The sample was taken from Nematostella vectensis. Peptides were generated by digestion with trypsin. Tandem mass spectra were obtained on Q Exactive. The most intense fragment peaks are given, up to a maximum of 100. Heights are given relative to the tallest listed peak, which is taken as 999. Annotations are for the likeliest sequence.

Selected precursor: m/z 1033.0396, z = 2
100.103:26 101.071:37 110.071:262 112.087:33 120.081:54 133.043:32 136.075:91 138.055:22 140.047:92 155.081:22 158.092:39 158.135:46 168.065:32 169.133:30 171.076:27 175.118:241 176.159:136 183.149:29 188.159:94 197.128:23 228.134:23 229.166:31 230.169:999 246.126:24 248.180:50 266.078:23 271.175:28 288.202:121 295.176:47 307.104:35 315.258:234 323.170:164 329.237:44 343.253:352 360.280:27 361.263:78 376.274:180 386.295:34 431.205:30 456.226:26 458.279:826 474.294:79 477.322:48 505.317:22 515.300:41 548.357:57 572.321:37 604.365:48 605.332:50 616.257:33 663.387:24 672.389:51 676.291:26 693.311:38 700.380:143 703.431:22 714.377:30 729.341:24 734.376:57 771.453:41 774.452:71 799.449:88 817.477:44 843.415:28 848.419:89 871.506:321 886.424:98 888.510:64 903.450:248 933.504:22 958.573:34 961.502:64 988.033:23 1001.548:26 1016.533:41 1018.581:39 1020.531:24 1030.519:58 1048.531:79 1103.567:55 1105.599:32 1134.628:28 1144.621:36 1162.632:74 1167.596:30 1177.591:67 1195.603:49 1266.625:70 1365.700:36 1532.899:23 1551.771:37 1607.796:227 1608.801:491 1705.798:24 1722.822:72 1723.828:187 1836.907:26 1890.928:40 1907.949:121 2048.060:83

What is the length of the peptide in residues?
17 residues in total.

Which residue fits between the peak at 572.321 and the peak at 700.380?
The residue mass of glutamine (Q) is 128.059, which matches the gap of 128.059.

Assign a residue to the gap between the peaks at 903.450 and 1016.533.
The match is leucine or isoleucine (L/I): gap 113.083, residue mass 113.084.

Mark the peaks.
175.12 y1 +R; 288.20 y2 +I; 693.31 y6; 903.45 y8 +PL; 1016.53 y9 +I; 1103.57 y10 +S; 1266.63 y11 +Y; 1365.70 y12 +V; 1607.80 y15 +GGQ; 1722.82 y16 +N[Deamidated]; 343.25 b1 +[TMT6plex]-L; 458.28 b2 +N[Deamidated]; 515.30 b3 +G; 572.32 b4 +G; 700.38 b5 +Q; 799.45 b6 +V; 1162.63 b9 +YSI; 158.09 y1-NH3; 271.18 y2-NH3; 431.21 y3-NH3; 676.29 y6-NH3; 886.42 y8-NH3; 1705.80 y16-NH3; 1144.62 b9-H2O; 315.26 a1; 672.39 a5; 771.45 a6; 1134.63 a9; 228.13 LGG internal; 456.23 PLGGM internal; 616.26 PLGGMC[Carbamidomethyl] internal; 101.07 Imm-Q; 112.09 Imm-R-NH3; 133.04 Imm-C(cam); 136.08 Imm-Y; 230.17 tag ion

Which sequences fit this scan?
1. [TMT6plex]-LN[Deamidated]GGQVYSIPLGGMC[Carbamidomethyl]IR - firm

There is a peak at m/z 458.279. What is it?
m/z 458.279 represents b2, namely the first 2 residues (LN), charge 1+.

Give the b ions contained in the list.
b1, b2, b3, b4, b5, b6 and b9.

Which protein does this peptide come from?
Proteasome subunit beta (NEMVEDRAFT_v1g101124, A7S1L2), residues 103 to 119.